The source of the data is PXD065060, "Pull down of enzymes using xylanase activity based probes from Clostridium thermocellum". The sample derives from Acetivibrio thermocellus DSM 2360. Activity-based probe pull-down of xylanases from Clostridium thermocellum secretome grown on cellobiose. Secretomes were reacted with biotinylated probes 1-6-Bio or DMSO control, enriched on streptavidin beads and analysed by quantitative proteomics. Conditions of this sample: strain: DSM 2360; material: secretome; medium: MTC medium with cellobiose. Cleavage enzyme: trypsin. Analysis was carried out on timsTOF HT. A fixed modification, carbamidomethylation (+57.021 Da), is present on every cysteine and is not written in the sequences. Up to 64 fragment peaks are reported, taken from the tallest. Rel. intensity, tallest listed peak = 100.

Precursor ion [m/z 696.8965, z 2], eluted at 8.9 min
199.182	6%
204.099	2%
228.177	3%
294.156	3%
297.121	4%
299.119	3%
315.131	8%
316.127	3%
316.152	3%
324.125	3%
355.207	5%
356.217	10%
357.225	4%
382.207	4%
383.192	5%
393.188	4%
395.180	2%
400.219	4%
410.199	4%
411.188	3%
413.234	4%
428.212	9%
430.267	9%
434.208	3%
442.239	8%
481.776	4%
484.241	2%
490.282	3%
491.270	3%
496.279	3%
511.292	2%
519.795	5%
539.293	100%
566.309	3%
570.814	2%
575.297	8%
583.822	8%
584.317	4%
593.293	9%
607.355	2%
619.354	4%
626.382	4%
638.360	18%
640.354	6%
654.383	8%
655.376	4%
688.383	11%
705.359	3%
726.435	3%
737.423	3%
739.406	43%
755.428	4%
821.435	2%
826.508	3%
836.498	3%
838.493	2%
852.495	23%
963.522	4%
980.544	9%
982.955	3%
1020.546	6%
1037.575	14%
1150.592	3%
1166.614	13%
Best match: LLEGQLTVPSHAK
Match confidence: 99%
Precursor mass error: +0.8 ppm; Matched intensity: 73%; Backbone bonds with an ion: 10 of 12; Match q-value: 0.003; Protein: Beta-xylanase (Cthe_1838, A3DGI0); Protein positions: 143-155; Cleavage: one end was not made by the enzyme; Residues whose order the peaks leave open: H11-K13
Explained peaks:
199.182	6% "a2"
204.099	2% "?"
228.177	3% "?"
294.156	3% "?"
297.121	4% "internal EGQ-H2O"
299.119	3% "?"
315.131	8% "internal EGQ"
316.127	3% "?"
316.152	3% "?"
324.125	3% "?"
355.207	5% "y3"
356.217	10% "b3"
357.225	4% "?"
382.207	4% "?"
383.192	5% "?"
393.188	4% "internal PSHA"
395.180	2% "?"
400.219	4% "internal GQLT"
410.199	4% "?"
411.188	3% "?"
413.234	4% "b4"
428.212	9% "internal LEGQ"
430.267	9% "?"
434.208	3% "?"
442.239	8% "y4"
481.776	4% "y9-H2O++"
484.241	2% "?"
490.282	3% "?"
491.270	3% "?"
496.279	3% "?"
511.292	2% "?"
519.795	5% "?"
539.293	100% "y5"
566.309	3% "?"
570.814	2% "?"
575.297	8% "y11-NH3++"
583.822	8% "?"
584.317	4% "?"
593.293	9% "?"
607.355	2% "?"
619.354	4% "?"
626.382	4% "a6"
638.360	18% "y6"
640.354	6% "y12++"
654.383	8% "b6"
655.376	4% "?"
688.383	11% "parent-NH3++"
705.359	3% "?"
726.435	3% "?"
737.423	3% "b7-H2O"
739.406	43% "y7"
755.428	4% "b7"
821.435	2% "?"
826.508	3% "?"
836.498	3% "b8-H2O"
838.493	2% "?"
852.495	23% "y8"
963.522	4% "y9-NH3"
980.544	9% "y9"
982.955	3% "?"
1020.546	6% "y10-NH3"
1037.575	14% "y10"
1150.592	3% "?"
1166.614	13% "y11"